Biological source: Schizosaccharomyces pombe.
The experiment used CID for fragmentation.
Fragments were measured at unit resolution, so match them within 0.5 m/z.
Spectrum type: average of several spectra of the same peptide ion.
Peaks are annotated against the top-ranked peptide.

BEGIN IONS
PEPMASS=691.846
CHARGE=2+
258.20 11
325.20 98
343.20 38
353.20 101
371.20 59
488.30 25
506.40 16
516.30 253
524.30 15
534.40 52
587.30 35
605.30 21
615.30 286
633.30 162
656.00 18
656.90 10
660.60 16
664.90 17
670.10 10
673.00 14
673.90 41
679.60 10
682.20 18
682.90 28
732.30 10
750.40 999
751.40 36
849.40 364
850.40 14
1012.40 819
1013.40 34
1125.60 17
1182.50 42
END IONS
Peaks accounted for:
m/z 343.20: a4
m/z 353.20: b4-H2O
m/z 371.20: b4
m/z 516.30: b5-H2O
m/z 524.30: y4
m/z 534.40: b5
m/z 605.30: a6
m/z 615.30: b6-H2O
m/z 633.30: b6
m/z 682.90: prec-H2O++
m/z 732.30: y6-H2O
m/z 750.40: y6
m/z 751.40: y6 M+1
m/z 849.40: y7
m/z 850.40: y7 M+1
m/z 1012.40: y8
m/z 1013.40: y8 M+1
m/z 1182.50: y10
Assignment: EAGIYVPETFEK (0.99)
Molecular formula: C64H95N13O21
Monoisotopic mass: 1381.6765 Da
Explained intensity: 90%
Cleavages seen: 5 of 11
Protein match: Probable ATP-citrate synthase subunit 1 (SPBC1703.07, Q9P7W3)
Protein positions: 301-312